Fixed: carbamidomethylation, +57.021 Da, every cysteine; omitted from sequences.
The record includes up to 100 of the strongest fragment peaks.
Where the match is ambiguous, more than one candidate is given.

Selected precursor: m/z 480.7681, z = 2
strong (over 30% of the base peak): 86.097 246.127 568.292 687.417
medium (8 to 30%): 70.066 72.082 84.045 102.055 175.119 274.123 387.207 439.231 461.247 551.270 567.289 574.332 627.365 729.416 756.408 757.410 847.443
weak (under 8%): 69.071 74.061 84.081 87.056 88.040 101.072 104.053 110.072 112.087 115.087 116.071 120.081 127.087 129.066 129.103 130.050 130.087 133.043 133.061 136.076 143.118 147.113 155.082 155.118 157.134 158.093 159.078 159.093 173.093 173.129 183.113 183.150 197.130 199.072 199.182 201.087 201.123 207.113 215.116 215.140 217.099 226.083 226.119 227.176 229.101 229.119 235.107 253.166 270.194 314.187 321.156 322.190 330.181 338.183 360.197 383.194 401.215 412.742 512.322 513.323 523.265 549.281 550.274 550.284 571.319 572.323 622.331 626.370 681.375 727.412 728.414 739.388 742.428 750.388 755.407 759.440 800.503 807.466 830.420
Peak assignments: 74.061 = imm T; 86.097 = imm L/I; 101.072 = int(GA-CO); 112.087 = imm R-NH3; 129.066 = int(GA); 133.043 = a1; 158.093 = y1-NH3; 159.078 = int(TG); 175.119 = y1; 197.130 = int(IT-H2O); 199.182 = int(LL-CO); 215.116 = y2-NH3; 215.140 = int(IT); 227.176 = int(LL); 246.127 = a2; 274.123 = b2; 360.197 = y4; 387.207 = b3; 461.247 = y5; 574.332 = y6; 687.417 = y7; 800.503 = y8
What it could be:
1. CLLITGAGR	0.90
2. CLLLTGAGR	0.10
Mods: only the fixed ones
Theoretical neutral mass: 959.5222 Da
Precursor error: -0.6 ppm
Intensity explained: 44%
Backbone bonds with an ion: 6 of 8

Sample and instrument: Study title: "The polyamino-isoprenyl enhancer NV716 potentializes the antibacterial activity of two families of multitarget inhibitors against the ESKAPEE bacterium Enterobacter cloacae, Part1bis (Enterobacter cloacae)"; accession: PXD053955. This one is from Enterobacter cloacae. Protease: trypsin. The mass spectrometer used for acquisition was Q Exactive Plus. Fragment m/z values are singly charged equivalents where a charge could be assigned, and as recorded otherwise.